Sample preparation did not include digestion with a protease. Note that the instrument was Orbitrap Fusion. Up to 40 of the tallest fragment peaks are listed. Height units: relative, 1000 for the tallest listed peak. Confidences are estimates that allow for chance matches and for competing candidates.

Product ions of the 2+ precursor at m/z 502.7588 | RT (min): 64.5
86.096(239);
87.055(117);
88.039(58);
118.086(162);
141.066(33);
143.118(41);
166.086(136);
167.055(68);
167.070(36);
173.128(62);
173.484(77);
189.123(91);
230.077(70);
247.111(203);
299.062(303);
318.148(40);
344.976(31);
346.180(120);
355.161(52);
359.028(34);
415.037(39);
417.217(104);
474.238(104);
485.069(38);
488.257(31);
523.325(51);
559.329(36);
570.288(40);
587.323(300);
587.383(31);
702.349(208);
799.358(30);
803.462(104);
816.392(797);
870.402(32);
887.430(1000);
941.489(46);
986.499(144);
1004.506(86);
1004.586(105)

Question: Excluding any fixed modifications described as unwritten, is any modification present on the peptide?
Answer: Yes, it has oxidation on M2.

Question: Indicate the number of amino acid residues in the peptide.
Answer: 10 residues in total.

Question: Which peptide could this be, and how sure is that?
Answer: VM[+15.9949]VAGLDNAV
Probability correct: 0.99
Alternative assignments: none

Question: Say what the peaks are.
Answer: {"86.096": "immonium L/I", "87.055": "immonium N", "88.039": "immonium D", "118.086": "y1", "189.123": "y2", "230.077": "int. DN", "247.111": "b2", "318.148": "int. M[+15.9949]VA", "346.180": "b3", "417.217": "b4", "474.238": "b5", "523.325": "b6-CH4SO", "559.329": "a6", "570.288": "y6-H2O", "587.323": "b6", "702.349": "b7", "799.358": "b8-NH3", "816.392": "b8", "870.402": "b9-NH3", "887.430": "b9", "1004.506": "precursor"}